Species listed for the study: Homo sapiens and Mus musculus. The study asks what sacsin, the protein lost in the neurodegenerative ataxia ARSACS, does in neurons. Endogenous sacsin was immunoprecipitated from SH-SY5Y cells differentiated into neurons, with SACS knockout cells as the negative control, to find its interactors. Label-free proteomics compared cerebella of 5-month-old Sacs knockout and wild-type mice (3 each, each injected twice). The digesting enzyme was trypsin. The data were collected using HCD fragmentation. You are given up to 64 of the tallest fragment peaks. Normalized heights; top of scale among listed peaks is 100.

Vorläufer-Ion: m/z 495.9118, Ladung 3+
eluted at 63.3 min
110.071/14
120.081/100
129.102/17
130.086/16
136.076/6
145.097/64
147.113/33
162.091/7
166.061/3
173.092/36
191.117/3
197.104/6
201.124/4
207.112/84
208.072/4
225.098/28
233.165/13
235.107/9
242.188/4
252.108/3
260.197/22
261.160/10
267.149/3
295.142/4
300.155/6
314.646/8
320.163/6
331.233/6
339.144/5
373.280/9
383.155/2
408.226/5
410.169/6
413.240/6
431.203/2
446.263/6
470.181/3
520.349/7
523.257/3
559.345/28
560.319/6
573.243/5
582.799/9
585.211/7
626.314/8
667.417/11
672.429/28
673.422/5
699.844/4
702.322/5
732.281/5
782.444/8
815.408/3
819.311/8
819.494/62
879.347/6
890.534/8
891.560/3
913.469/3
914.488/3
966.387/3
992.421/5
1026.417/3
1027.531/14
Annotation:
* 147.113 = y1
* 260.197 = y2
* 373.280 = y3
* 520.349 = y4
* 667.417 = y5
* 782.444 = y6
* 1027.531 = y8
* 582.799 = y9 2+
* 626.314 = y10 2+
* 699.844 = y11 2+
* 235.107 = b2
* 573.243 = b5
* 819.311 = b7
* 966.387 = b8
* 129.102 = y1-H2O
* 130.086 = y1-NH3
* 242.188 = y2-H2O
* 207.112 = a2
* 197.104 = internal SH-CO
* 225.098 = internal SH
* 233.165 = internal FL-CO
* 252.108 = internal HN
* 261.160 = internal FL
* 267.149 = internal FF-CO
* 295.142 = internal FF
* 408.226 = internal FFL
* 410.169 = internal DFF
* 470.181 = internal SHNM
* 523.257 = internal DFFL
* 110.071 = imm. H
* 120.081 = imm. F
Possible identities:
  SFSHNMDFFLLK | high, 99%
Modifications: none; Chemical formula: C70H100N16O18S; Precursor mass error: +0.9 ppm; Matched intensity: 57%; Backbone bonds with an ion: 11 of 11; Source protein: A-type potassium channel modulatory protein DPP6 (Dpp6, Q9Z218); Order not shown by the fragments: none